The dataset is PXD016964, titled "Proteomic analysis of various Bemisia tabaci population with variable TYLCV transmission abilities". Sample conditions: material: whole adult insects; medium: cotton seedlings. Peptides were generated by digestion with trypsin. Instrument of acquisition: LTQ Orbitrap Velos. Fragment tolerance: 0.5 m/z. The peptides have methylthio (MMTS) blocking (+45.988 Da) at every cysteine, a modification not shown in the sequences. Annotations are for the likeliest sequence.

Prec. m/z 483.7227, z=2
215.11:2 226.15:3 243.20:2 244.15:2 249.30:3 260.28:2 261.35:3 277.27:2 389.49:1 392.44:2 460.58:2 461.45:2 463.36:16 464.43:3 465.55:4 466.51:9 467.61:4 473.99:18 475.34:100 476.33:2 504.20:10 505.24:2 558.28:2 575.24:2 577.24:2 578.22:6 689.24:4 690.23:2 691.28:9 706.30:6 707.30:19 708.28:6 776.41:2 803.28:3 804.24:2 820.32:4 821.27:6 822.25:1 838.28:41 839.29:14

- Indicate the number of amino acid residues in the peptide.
  Number of residues: 8.

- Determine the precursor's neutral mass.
  Taking the proton mass 1.00728 off the m/z and then multiplying by 2 gives 965.431 Da.

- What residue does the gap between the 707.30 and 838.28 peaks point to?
  The gap is 130.98, which matches methionine (M), residue mass 131.04.

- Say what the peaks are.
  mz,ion
463.36,y4
578.22,y5 +D
707.30,y6 +E
838.28,y7 +M
504.20,b4
575.24,b5 +A
706.30,b6 +M
821.27,y7-NH3
803.28,b7-NH3
464.43,y4 isotope
505.24,b4 isotope
708.28,y6 isotope
804.24,b7-NH3 isotope
822.25,y7-NH3 isotope
839.29,y7 isotope

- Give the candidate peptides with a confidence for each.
  1) KMEDAMNK	firm

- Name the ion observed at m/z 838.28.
  m/z 838.28, ion y7, the last 7 residues (MEDAMNK), charge 1+.